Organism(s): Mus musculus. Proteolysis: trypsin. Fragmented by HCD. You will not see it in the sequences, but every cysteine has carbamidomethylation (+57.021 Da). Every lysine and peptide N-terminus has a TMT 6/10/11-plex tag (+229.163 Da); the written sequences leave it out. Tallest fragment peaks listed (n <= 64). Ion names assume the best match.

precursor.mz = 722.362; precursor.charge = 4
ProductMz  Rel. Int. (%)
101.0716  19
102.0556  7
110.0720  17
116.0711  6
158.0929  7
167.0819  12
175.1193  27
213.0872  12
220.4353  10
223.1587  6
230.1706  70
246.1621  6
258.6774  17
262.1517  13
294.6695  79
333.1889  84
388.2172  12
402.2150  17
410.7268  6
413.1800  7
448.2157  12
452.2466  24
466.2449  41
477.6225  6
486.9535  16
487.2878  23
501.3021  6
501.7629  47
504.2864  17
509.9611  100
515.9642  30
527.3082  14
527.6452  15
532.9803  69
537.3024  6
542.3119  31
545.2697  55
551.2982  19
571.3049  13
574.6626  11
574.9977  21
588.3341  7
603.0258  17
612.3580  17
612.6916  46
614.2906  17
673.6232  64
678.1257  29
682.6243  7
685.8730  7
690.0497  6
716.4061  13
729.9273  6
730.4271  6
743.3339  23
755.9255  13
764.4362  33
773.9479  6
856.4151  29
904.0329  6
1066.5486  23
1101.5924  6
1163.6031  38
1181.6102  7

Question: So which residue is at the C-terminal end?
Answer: Arginine (R)

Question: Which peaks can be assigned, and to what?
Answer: 175.1193 (y1), 262.1517 (y2), 333.1889 (y3), 448.2157 (y4), 545.2697 (y5), 588.3341 (b3), 294.6695 (b3(2+)), 402.2150 (b5(2+)), 466.2449 (b6(2+)), 501.7629 (b7(2+)), 1101.5924 (b8), 551.2982 (b8(2+)), 729.9273 (b9(2+)), 486.9535 (b9(3+)), 158.0929 (y1-NH3), 614.2906 (y6-H3PO4), 743.3339 (y7-H3PO4), 856.4151 (y8-H3PO4), 1066.5486 (y10-H3PO4), 1163.6031 (y11-H3PO4), 571.3049 (b3-NH3), 764.4362 (b10-H3PO4(2+)), 213.0872 (int. PD), 101.0716 (imm(Q)), 102.0556 (imm(E)), 230.1706 (whole tag), 487.2878 (b9(3+) 13C), 730.4271 (b9(2+) 13C)

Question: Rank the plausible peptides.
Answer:
#1 RSDSQQAVKS[Phospho]PPLLES[Phospho]PDASR: 99%

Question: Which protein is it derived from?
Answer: Sorting nexin-17 (Snx17, Q8BVL3), residues 406 to 426.

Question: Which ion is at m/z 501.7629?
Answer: m/z 501.7629 represents b7(2+), namely the first 7 residues (RSDSQQA), charge 2+.